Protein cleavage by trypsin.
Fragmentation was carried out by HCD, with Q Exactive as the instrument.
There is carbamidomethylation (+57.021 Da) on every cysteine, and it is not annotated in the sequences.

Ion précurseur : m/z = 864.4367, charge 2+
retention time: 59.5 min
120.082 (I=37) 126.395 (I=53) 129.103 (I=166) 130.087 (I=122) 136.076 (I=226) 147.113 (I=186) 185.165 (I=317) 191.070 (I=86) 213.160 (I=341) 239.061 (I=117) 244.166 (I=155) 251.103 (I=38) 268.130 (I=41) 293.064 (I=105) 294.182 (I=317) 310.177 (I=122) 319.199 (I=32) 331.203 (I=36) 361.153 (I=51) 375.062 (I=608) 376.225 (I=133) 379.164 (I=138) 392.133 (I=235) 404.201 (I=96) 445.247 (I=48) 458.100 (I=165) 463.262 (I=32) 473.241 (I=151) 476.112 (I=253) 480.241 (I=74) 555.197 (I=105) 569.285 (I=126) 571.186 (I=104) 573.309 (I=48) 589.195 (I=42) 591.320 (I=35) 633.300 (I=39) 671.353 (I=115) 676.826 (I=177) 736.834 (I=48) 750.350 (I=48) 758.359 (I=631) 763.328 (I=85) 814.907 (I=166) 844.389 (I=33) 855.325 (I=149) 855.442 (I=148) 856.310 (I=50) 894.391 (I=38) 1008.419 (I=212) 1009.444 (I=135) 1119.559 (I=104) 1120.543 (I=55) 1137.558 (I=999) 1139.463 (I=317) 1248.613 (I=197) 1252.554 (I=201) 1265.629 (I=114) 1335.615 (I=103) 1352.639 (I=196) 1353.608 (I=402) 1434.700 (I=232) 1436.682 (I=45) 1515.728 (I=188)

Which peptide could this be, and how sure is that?
VIYSQPSTRSEGEFK (confidence 99%)

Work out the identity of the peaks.
y1+ at 147.113; y2+ at 294.182; y4+ at 480.241; y10+ at 1137.558; y10++ at 569.285; y11+ at 1265.629; y11++ at 633.300; y12+ at 1352.639; y12++ at 676.826; y13+ at 1515.728; y13++ at 758.359; y14++ at 814.907; b2+ at 213.160; b3+ at 376.225; b4+ at 463.262; b5+ at 591.320; b10+ at 1119.559; b11+ at 1248.613; b13+ at 1434.700; y1-H2O+ at 129.103; y1-NH3+ at 130.087; y10-NH3+ at 1120.543; y12-NH3+ at 1335.615; b4-H2O+ at 445.247; b5-H2O+ at 573.309; b6-NH3+ at 671.353; a2+ at 185.165; parent-H2O++ at 855.442; YS internal at 251.103; YSQ-H2O internal at 361.153; YSQ internal at 379.164; F immonium at 120.082; Y immonium at 136.076

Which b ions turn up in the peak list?
b2, b3, b4, b5, b10, b11 and b13.